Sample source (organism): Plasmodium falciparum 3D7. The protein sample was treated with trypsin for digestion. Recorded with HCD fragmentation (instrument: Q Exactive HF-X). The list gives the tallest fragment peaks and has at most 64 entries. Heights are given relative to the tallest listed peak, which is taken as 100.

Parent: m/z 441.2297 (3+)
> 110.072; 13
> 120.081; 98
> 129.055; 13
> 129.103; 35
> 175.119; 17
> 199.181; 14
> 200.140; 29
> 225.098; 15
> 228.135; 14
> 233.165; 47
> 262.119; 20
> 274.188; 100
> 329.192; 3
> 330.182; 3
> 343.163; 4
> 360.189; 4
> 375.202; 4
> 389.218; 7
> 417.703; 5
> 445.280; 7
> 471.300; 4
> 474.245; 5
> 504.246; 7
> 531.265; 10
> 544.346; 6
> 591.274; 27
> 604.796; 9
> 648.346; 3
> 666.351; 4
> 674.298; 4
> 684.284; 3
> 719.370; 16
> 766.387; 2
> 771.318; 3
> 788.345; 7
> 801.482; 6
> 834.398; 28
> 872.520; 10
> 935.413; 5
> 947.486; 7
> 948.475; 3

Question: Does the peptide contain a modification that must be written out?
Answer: No modifications to list.

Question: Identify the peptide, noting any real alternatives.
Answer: LFNLDKSDDVR [0.99]

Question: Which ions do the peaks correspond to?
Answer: y(1)+ = 175.119, y(2)+ = 274.188, y(3)+ = 389.218, y(4)+ = 504.246, y(5)+ = 591.274, y(6)+ = 719.370, y(6)++ = 360.189, y(7)+ = 834.398, y(7)++ = 417.703, y(8)+ = 947.486, y(8)++ = 474.245, y(9)++ = 531.265, y(10)++ = 604.796, b(3)+ = 375.202, a(2)+ = 233.165, int NL-CO = 200.140, int NL = 228.135, int FN = 262.119, int NLD = 343.163, immonium F = 120.081
Looks chimeric with: LISHAGSLVNLAK (3+, m/z 441.60): y(4)+ = 445.280, y(5)+ = 544.346, y(8)+ = 801.482, y(9)+ = 872.520